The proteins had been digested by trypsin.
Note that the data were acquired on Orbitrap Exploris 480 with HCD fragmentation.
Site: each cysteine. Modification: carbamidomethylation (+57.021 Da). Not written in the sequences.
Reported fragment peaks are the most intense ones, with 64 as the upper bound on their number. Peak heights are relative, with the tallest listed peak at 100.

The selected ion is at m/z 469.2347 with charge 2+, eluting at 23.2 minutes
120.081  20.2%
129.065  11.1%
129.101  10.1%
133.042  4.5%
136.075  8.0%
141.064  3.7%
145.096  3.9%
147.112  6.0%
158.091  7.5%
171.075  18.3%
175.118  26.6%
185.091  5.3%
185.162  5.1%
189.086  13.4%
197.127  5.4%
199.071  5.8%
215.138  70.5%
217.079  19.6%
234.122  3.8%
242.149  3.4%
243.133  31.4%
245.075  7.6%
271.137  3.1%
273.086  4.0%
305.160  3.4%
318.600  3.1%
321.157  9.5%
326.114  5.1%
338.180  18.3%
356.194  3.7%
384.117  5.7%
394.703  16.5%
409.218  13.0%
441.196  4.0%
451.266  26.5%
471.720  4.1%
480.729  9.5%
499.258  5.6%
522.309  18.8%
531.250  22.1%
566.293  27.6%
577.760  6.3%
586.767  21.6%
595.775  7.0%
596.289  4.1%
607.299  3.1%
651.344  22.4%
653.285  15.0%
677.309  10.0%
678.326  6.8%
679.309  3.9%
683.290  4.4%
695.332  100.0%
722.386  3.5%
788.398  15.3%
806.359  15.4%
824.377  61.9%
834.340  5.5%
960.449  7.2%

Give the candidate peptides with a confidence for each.
LEEDIYR
P(correct): 99%

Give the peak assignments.
136.08 = imm Y, 158.09 = y1-NH3, 175.12 = y1, 215.14 = a2, 217.08 = ED-CO internal, 243.13 = b2, 245.08 = ED internal, 321.16 = y2-NH3, 338.18 = y2, 451.27 = y3, 566.29 = y4, 695.33 = y5, 806.36 = y6-H2O, 824.38 = y6

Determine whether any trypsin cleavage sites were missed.
No missed cleavages.